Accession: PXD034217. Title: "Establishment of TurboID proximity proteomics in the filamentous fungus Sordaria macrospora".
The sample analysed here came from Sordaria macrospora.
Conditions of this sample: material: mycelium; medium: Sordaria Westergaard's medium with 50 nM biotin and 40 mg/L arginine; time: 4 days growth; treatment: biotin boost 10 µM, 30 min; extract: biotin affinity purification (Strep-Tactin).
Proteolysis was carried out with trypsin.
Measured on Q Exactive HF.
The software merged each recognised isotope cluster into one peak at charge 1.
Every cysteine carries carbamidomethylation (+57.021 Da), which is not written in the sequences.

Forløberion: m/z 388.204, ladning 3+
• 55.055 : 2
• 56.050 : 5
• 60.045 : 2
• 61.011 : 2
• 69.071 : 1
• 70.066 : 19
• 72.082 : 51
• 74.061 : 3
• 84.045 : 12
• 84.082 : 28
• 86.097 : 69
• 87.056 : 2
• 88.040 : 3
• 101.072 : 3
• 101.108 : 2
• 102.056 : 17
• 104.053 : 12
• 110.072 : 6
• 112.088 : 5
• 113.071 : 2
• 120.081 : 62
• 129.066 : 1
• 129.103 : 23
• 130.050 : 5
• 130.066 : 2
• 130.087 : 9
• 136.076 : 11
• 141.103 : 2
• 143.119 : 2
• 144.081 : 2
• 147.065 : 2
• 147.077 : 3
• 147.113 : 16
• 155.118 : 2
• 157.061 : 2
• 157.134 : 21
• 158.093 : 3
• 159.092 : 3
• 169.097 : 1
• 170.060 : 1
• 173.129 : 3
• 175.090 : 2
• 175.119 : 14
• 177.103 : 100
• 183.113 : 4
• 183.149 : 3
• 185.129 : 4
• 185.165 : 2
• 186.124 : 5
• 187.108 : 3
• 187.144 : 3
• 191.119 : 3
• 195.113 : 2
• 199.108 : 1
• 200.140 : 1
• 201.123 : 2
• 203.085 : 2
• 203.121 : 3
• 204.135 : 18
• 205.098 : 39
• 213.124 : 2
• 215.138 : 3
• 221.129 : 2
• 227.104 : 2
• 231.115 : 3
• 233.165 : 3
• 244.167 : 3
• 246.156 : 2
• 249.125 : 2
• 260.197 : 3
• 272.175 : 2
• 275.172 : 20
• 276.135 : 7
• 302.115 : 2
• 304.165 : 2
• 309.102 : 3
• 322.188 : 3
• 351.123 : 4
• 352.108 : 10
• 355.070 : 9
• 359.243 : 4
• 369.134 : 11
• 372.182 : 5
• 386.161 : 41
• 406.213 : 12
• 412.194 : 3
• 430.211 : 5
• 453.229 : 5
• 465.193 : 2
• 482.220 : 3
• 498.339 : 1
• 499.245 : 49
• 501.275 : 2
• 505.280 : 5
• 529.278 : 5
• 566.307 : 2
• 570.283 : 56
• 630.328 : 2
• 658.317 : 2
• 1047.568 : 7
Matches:
1. KWDVEVMAGK, confident, 98%
PTMs: none
Molecular formula: C52H83N13O15S
Calculated monoisotopic mass: 1161.5852 Da
Explained intensity: 28%
Protein match: Trehalose-6-phosphate phosphatase (SMACR_07606, A0A8S9A197)
Position in protein: 869-878
Observed mass: 1161.590 Da
Order not fixed by the main ion series: K1-W2
Annotation: 72.082 Imm-V; 74.061 y1++; 84.045 Imm-E-H2O; 84.082 Imm-K-NH3; 88.040 Imm-D; 101.108 a1; 102.056 Imm-E; 104.053 Imm-M; 129.103 y1-H2O; 130.087 y1-NH3; 147.113 y1; 158.093 b2++; 159.092 Imm-W; 186.124 y2-H2O; 187.108 y2-NH3; 204.135 y2; 275.172 y3; 406.213 y4; 412.194 b3-H2O; 430.211 b3; 505.280 y5; 529.278 b4; 630.328 a5; 658.317 b5